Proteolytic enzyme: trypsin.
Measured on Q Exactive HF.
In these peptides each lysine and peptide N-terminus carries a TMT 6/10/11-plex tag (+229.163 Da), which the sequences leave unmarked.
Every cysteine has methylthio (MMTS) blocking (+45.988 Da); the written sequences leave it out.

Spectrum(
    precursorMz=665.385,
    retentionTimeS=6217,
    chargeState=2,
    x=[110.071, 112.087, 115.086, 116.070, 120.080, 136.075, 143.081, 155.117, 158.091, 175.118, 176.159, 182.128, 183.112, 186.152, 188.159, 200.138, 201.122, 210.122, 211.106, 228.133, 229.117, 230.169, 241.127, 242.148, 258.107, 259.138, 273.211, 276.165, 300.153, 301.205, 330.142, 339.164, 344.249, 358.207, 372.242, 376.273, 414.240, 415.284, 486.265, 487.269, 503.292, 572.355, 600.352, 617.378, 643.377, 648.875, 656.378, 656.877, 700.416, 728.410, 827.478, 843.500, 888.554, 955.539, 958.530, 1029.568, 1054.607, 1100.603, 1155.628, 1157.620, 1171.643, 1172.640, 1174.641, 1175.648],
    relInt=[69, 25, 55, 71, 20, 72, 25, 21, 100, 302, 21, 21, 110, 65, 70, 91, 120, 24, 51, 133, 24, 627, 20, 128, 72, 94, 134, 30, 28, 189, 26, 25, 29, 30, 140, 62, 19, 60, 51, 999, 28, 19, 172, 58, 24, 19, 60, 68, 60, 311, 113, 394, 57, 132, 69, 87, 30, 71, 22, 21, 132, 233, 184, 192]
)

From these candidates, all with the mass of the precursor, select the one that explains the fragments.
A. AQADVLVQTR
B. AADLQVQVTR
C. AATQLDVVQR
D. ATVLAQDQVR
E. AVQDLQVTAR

Option: B; peptide: AADLQVQVTR. Count the b and y ions that match: 7 for A, 14 for B, 5 for C, 3 for D and 3 for E.

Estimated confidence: 0.99
Peak labels: 112.087 Imm-R-NH3, 158.091 y1-NH3, 175.118 y1, 183.112 internal-VT-H2O, 200.138 internal-QV-CO, 201.122 internal-VT, 228.133 internal-QV, 229.117 internal-DL, 230.169 whole tag, 242.148 internal-LQ, 259.138 y2-NH3, 273.211 a1, 276.165 y2, 300.153 internal-ADL, 301.205 b1, 344.249 a2, 358.207 y3-NH3, 372.242 b2, 486.265 y4-NH3, 487.269 b3, 503.292 y4, 572.355 a4, 600.352 b4, 656.378 prec-H2O²⁺, 656.877 prec-NH3²⁺, 700.416 a5, 728.410 b5, 827.478 b6, 843.500 y7, 955.539 b7, 958.530 y8, 1029.568 y9, 1054.607 b8